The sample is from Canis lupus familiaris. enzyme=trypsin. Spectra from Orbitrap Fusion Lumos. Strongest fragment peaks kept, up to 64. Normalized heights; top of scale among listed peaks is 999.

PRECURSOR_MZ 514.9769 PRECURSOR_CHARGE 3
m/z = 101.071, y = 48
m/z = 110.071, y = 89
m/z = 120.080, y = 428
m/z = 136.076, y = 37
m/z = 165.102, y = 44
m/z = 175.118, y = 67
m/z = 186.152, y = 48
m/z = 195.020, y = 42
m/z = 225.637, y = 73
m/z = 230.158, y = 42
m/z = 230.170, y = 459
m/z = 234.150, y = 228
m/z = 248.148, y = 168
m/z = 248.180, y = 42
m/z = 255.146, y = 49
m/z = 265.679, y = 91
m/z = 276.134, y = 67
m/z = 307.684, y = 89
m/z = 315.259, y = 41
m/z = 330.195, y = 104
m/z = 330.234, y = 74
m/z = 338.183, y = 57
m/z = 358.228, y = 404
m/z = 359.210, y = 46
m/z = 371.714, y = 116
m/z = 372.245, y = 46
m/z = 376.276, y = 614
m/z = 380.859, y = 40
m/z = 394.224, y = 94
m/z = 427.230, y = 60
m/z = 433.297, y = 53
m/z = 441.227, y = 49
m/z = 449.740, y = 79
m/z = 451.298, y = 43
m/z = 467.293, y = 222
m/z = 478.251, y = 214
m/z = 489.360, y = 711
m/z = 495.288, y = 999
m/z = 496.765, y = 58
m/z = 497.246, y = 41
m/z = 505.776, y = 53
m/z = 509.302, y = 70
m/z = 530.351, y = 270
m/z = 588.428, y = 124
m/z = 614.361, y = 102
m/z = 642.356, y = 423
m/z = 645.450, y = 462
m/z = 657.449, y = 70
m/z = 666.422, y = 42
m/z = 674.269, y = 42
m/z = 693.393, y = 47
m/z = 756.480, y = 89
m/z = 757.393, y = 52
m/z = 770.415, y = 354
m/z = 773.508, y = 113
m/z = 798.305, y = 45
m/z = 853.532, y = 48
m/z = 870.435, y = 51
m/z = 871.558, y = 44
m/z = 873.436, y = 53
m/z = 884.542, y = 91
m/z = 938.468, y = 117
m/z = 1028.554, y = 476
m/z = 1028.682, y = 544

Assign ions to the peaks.
376.28 y1+, 489.36 y2+, 588.43 y3+, 645.45 y4+, 773.51 y5+, 358.23 b1+, 495.29 b2+, 248.15 b2++, 642.36 b3+, 770.42 b4+, 449.74 b5++, 478.25 b6++, 756.48 y5-NH3+, 884.54 y6-NH3+, 441.23 b5-NH3++, 938.47 b6-NH3+, 330.23 a1+, 467.29 a2+, 614.36 a3+, 509.30 precursor-NH3+++, 276.13 FQ internal, 101.07 immonium Q, 110.07 immonium H, 120.08 immonium F, 230.17 tag ion

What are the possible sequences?
[TMT6plex]-QHFQQGVIK[TMT6plex] - 99%

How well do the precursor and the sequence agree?
Calculated m/z: 514.9767; error: +0.3 ppm.